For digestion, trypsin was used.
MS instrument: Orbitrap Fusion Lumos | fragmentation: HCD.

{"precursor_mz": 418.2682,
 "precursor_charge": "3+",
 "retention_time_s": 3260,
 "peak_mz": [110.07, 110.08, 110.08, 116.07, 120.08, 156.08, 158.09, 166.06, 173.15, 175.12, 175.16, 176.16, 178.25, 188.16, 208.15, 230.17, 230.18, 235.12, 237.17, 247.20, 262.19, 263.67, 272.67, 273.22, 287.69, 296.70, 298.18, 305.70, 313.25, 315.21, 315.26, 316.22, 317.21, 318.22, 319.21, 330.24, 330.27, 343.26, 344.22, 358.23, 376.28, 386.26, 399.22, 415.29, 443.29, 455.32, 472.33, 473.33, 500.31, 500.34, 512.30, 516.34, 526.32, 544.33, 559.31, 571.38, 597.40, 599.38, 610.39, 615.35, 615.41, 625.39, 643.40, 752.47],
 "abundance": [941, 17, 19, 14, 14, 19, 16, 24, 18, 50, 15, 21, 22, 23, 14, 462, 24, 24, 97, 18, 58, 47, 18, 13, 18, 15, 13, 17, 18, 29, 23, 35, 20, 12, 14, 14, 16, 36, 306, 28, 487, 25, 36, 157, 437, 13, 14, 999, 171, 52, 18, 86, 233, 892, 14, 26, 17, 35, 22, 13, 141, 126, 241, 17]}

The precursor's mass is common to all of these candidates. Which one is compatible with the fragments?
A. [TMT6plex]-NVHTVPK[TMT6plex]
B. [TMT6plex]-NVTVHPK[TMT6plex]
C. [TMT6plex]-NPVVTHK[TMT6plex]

Selected: B, [TMT6plex]-NVTVHPK[TMT6plex].

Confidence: 98%
Fragment annotation:
473.33,y2
110.07,Imm-H
544.33,b3
376.28,y1
230.17,intact tag
443.29,b2
344.22,b1
643.40,b4
526.32,b3-H2O
415.29,a2
615.41,a4
625.39,b4-H2O
237.17,y2++
516.34,a3
316.22,a1
235.12,int. HP
610.39,y3
305.70,y3++
455.32,y2-H2O